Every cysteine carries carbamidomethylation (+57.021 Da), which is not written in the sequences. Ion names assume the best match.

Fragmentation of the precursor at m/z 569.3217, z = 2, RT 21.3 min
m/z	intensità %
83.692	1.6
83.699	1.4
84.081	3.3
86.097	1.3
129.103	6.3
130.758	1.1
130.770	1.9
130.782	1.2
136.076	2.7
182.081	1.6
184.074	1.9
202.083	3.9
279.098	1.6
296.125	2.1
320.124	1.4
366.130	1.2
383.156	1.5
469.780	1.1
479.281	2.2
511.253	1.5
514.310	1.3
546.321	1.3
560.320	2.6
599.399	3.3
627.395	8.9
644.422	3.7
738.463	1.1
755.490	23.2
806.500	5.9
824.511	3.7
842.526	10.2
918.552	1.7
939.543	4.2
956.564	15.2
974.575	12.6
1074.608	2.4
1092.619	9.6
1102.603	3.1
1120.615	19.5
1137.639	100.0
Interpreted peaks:
84.081: Imm-K-NH3
86.097: Imm-L/I
136.076: Imm-Y
182.081: y1
279.098: y2-NH3
296.125: y2
366.130: y3-NH3
383.156: y3
469.780: b9-H2O++
511.253: y4
514.310: b5
560.320: precursor-H2O++
599.399: a6
627.395: b6
738.463: b7-NH3
755.490: b7
824.511: b8-H2O
842.526: b8
939.543: b9-NH3
956.564: b9
1137.639: precursor
Potential peptides:
1. RKAASLKSNY | 98%
Formula: C49H84N16O15
Theoretical neutral mass: 1136.6302 Da
Explained intensity: 70%
Bonds covered: 5 of 9
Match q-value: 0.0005
Protein: Large ribosomal subunit protein uL4 (RPL4, P36578)
Location: 268-277
Precursor neutral mass: 1136.629 Da

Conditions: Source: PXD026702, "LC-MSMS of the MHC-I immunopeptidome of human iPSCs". In terms of species, the sample is from Homo sapiens. Prep note: protease digestion skipped. Measured on Q Exactive HF.